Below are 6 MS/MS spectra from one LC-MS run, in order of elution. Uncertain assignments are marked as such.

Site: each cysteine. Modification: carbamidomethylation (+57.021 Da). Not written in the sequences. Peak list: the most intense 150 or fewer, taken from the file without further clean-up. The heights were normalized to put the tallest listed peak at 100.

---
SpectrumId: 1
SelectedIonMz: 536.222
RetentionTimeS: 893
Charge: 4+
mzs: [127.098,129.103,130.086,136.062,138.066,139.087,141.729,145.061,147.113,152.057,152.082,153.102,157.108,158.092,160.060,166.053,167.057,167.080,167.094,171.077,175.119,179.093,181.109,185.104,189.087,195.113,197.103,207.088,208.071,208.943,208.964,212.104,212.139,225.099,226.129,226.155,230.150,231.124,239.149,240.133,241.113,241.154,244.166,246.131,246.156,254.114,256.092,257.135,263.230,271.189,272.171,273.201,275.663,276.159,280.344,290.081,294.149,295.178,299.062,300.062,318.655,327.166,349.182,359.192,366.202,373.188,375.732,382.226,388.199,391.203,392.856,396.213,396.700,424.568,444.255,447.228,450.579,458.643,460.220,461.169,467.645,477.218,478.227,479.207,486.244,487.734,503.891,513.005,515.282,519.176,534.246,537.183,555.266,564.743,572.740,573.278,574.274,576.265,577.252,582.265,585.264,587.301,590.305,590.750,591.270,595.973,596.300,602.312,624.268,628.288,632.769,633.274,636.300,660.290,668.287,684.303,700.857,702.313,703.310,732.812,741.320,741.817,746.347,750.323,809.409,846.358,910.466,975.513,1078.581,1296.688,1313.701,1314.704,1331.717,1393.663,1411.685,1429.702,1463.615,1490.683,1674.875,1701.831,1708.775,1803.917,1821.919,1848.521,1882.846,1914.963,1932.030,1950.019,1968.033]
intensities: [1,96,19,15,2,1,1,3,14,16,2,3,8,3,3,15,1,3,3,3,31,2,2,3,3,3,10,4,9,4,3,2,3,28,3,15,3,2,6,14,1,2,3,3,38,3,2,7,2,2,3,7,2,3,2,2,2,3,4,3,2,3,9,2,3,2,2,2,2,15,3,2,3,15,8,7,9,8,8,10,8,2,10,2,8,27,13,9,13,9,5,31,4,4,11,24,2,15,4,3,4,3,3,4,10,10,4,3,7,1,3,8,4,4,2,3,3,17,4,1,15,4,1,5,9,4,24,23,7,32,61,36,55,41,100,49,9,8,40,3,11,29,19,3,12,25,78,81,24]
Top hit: GSEDS(ph)PPKHSSNHESHSSR [leaning, 75%] or GSEDSPPKHSS(ph)NHESHSSR [doubtful, 5%]
The doubt is over which residue is modified.
Ion assignments (best match):
m/z 145.06: b2
m/z 157.11: y1-H2O
m/z 158.09: y1-NH3
m/z 175.12: y1
m/z 256.09: b3-H2O
m/z 349.18: y3
m/z 477.22: y8^2
m/z 486.24: y4
m/z 555.27: y5-H2O
m/z 573.28: y5
m/z 624.27: y11-NH3^2
m/z 632.77: y11^2
m/z 684.30: y6-H2O
m/z 702.31: y6
m/z 703.31: y6 iso1

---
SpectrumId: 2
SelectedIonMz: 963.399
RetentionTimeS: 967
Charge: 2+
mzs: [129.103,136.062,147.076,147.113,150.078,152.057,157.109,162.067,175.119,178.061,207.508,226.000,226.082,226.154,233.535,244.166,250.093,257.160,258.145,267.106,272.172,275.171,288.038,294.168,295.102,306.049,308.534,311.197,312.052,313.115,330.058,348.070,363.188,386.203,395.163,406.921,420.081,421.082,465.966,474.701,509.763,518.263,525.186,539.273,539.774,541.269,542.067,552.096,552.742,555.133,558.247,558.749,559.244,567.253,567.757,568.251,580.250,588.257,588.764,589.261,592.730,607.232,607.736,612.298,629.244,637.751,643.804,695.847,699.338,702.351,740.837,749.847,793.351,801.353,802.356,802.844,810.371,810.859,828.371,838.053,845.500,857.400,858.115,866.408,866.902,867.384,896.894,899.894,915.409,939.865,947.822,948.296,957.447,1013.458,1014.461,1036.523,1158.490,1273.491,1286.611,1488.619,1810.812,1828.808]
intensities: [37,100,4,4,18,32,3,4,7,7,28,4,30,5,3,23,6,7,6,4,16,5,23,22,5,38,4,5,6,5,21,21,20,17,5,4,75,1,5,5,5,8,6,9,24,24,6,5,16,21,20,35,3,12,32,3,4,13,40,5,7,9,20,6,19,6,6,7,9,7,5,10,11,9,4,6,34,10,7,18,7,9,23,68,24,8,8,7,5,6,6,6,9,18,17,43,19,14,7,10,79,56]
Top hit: S(ph)SSSPDGSKGQESAHEQK [leaning, 70%] or SSSS(ph)PDGSKGQESAHEQK [doubtful, 10%]
The doubt is over which residue is modified.
Ion assignments (best match):
m/z 129.10: y1-H2O
m/z 147.11: y1
m/z 257.16: y2-H2O
m/z 258.15: y2-NH3
m/z 275.17: y2
m/z 386.20: y3-H2O
m/z 541.27: y4
m/z 612.30: y5
m/z 699.34: y6
m/z 740.84: y14-NH3^2
m/z 810.37: y7-H2O
m/z 828.37: y7
m/z 1013.46: y9
m/z 1014.46: y9 iso1

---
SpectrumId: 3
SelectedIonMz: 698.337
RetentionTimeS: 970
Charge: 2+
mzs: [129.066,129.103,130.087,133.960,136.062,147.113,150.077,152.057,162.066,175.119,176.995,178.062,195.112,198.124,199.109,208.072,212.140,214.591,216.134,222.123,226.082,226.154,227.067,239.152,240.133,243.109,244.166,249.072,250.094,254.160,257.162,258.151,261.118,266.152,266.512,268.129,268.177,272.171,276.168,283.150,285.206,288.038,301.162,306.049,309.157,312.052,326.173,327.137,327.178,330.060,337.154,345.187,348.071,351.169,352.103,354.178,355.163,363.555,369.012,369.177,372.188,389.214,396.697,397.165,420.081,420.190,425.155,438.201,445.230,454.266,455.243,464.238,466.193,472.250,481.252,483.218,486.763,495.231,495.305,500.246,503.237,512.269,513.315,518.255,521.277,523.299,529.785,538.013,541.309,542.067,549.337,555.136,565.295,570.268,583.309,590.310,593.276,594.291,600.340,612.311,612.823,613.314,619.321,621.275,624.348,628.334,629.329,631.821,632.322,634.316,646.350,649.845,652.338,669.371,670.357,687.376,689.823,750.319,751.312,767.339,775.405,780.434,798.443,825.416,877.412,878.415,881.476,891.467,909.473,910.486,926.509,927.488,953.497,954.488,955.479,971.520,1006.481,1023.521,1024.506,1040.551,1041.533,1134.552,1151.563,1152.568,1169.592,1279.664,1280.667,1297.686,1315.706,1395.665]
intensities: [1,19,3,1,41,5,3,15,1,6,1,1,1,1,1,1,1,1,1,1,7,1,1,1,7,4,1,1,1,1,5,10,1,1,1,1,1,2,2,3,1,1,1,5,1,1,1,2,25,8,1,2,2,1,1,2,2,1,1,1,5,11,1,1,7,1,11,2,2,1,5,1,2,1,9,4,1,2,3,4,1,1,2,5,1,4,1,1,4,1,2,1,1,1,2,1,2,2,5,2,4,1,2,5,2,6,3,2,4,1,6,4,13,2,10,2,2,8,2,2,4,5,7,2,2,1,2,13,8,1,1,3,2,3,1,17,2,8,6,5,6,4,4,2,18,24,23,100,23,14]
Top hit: TRS(ph)PVEKENQK [confident, 98%]
PTMs: phosphorylation on S3
Calculated mass: 1394.6555 Da
Ion assignments:
m/z 129.10: y1-H2O
m/z 130.09: y1-NH3
m/z 147.11: y1
m/z 257.16: y2-H2O
m/z 258.15: b2
m/z 326.17: int PVE
m/z 327.18: b3-H3PO4
m/z 372.19: y3-NH3
m/z 389.21: y3
m/z 397.17: a3
m/z 425.16: b3
m/z 454.27: int PVEK
m/z 455.24: b8-H3PO4^2
m/z 495.23: b8-H2O^2
m/z 500.25: y4-H2O
m/z 512.27: b9-H3PO4^2
m/z 518.26: y4
m/z 523.30: b5-H3PO4
m/z 583.31: int PVEKE
m/z 621.28: b5
m/z 628.33: y5-H2O
m/z 629.33: y5-NH3
m/z 646.35: y5
m/z 652.34: b6-H3PO4
m/z 689.82: precursor-NH3^2
m/z 750.32: b6
m/z 775.41: y6
m/z 780.43: b7-H3PO4
m/z 909.47: b8-H3PO4
m/z 953.50: y8-H2O
m/z 954.49: y8-NH3
m/z 971.52: y8
m/z 1023.52: b9-H3PO4
m/z 1040.55: y9-H3PO4
m/z 1151.56: b10-H3PO4
m/z 1152.57: b10-H3PO4 iso1
m/z 1395.67: precursor

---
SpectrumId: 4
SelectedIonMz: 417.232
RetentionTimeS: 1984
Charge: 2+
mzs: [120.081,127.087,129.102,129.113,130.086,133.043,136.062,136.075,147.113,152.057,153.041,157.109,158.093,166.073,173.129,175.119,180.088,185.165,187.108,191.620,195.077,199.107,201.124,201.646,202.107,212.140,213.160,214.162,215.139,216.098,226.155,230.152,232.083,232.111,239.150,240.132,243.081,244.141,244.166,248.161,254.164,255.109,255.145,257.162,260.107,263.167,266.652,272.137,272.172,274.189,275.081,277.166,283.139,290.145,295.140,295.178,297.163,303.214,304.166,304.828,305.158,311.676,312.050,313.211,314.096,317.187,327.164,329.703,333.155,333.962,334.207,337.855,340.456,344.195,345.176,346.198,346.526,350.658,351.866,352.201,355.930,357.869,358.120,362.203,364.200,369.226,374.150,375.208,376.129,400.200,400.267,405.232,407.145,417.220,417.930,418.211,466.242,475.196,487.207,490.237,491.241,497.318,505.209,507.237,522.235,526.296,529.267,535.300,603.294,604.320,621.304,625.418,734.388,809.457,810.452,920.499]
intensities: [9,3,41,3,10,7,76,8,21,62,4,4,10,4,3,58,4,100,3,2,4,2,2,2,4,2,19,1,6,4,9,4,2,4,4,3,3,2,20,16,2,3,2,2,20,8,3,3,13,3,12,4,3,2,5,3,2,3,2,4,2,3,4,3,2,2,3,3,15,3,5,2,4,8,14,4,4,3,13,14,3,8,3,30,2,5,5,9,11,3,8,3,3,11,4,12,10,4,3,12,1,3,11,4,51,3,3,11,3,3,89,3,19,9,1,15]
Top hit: VIVCNTK [confident, 98%]
PTMs: only the fixed ones
Calculated mass: 832.4477 Da
Ion assignments:
m/z 129.10: y1-H2O
m/z 130.09: y1-NH3
m/z 133.04: imm. C(cam)
m/z 147.11: y1
m/z 185.17: a2
m/z 213.16: b2
m/z 214.16: b2 iso1
m/z 230.15: y2-H2O
m/z 248.16: y2
m/z 344.20: y3-H2O
m/z 345.18: y3-NH3
m/z 358.12: int CNT-H2O
m/z 362.20: y3
m/z 374.15: int VCN
m/z 376.13: int CNT
m/z 475.20: int VCNT
m/z 505.21: y4-NH3
m/z 522.24: y4
m/z 603.29: y5-H2O
m/z 621.30: y5
m/z 734.39: y6

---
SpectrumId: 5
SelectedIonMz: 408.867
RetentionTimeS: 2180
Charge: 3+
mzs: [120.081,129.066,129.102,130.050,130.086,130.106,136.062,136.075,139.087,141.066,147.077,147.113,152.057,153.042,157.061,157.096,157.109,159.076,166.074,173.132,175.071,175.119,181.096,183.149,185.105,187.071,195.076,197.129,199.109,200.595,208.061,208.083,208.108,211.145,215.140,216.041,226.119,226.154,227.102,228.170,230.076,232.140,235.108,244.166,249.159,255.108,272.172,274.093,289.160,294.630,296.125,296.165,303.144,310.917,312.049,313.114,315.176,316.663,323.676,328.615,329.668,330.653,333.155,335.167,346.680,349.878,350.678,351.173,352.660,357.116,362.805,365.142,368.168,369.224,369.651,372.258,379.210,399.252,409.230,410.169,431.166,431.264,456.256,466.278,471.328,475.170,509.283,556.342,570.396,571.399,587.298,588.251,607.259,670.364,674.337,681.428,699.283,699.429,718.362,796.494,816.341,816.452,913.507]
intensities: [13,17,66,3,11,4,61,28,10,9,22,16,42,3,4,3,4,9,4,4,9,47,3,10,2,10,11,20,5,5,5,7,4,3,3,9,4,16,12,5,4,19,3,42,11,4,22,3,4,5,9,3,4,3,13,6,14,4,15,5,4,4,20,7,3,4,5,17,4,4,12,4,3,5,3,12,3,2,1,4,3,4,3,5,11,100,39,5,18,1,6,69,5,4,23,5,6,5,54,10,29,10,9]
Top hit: SSSS(ph)PEVVKPK [tentative, 40%] or SSS(ph)SPEVVKPK [doubtful, 25%] or SS(ph)SSPEVVKPK [doubtful, 15%] or S(ph)SSSPEVVKPK [doubtful, 10%]
The doubt is over which residue is modified.
Ion assignments (best match):
m/z 129.10: y1-H2O
m/z 130.09: y1-NH3
m/z 130.11: y1-H2O iso1
m/z 147.08: a2
m/z 147.11: y1
m/z 157.06: b2-H2O
m/z 175.07: b2
m/z 226.15: y2-H2O
m/z 244.17: y2
m/z 372.26: y3
m/z 471.33: y4
m/z 570.40: y5
m/z 571.40: y5 iso1
m/z 681.43: y6-H2O
m/z 796.49: y7

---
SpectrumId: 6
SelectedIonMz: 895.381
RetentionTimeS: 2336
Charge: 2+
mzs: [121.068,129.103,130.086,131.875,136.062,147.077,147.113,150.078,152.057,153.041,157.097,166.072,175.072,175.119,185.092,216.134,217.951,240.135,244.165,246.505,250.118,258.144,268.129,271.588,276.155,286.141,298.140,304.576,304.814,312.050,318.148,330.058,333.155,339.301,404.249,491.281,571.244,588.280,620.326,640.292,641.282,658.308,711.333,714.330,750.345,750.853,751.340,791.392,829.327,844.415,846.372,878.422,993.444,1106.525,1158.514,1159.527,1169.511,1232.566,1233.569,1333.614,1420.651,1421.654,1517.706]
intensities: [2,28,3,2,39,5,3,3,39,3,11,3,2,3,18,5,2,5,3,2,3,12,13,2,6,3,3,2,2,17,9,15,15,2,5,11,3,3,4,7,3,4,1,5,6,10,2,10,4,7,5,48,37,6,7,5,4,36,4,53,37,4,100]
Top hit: SSPSTGS(ph)LDSGNESKEK [confident, 98%]
PTMs: phosphorylation on S7
Calculated mass: 1788.7415 Da
Ion assignments:
m/z 129.10: y1-H2O
m/z 130.09: y1-NH3
m/z 147.08: a2
m/z 147.11: y1
m/z 157.10: int SP-CO
m/z 175.07: b2
m/z 185.09: int SP
m/z 216.13: int SK
m/z 258.14: y2-H2O
m/z 268.13: int PST-H2O
m/z 276.16: y2
m/z 286.14: int PST
m/z 404.25: y3
m/z 491.28: y4
m/z 588.28: y11-H3PO4^2
m/z 620.33: y5
m/z 791.39: y7
m/z 878.42: y8
m/z 993.44: y9
m/z 1106.53: y10
m/z 1232.57: y12-H3PO4
m/z 1233.57: y12-H3PO4 iso1
m/z 1333.61: y13-H3PO4
m/z 1420.65: y14-H3PO4
m/z 1421.65: y14-H3PO4 iso1
m/z 1517.71: y15-H3PO4

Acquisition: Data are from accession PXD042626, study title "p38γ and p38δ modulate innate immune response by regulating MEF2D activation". Sample: Mus musculus. The study asks which substrates the alternative p38 kinases p38γ and p38δ phosphorylate in LPS-stimulated macrophages, using mice expressing kinase-inactive p38γ and lacking p38δ (KIKO), double knockout mice and wild type. Peritoneal macrophages, unstimulated or LPS-stimulated, were compared by phosphoproteomics in triplicate. enzyme=trypsin. Run on Q Exactive HF.